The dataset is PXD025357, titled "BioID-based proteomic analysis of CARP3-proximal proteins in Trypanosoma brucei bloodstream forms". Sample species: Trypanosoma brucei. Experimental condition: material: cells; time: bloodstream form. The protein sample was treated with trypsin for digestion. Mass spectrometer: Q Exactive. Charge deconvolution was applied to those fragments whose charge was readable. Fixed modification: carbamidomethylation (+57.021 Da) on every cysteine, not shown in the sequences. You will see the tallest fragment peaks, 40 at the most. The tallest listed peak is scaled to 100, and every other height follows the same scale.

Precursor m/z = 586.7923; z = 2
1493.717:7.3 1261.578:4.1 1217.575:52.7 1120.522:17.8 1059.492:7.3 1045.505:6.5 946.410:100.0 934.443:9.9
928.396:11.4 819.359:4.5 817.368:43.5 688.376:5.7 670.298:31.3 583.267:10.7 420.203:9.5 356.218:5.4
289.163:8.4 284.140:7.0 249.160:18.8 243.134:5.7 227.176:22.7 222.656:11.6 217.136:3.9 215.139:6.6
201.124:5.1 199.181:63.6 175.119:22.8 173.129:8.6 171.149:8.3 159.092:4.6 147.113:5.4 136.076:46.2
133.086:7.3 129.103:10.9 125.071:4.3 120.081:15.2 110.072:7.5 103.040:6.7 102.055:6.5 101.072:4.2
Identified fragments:
y1 +R: 175.119
y3 +GG: 289.163
y4 +M: 420.203
y5 +Y: 583.267
y6 +S: 670.298
y7 +F: 817.368
y8 +E: 946.410
y9 +I: 1059.492
b2 +II: 227.176
b3 +E: 356.218
y8-18: 928.396
a2: 199.181
int(IE-28): 215.139
int(IE): 243.134
imm(E): 102.055
imm(F): 120.081
imm(Y): 136.076
Call: IIEFSYMGGR
Estimated confidence: confident, 99%
Modified residues: none | Formula: C53H81N13O15S | Intensity explained: 65% | Backbone bonds with an ion: 8 of 9 | Protein match: Vesicle-fusing ATPase (TB927.1.1560, Q4GZ63) | Protein's organism: Trypanosoma brucei | Order taken from the database: none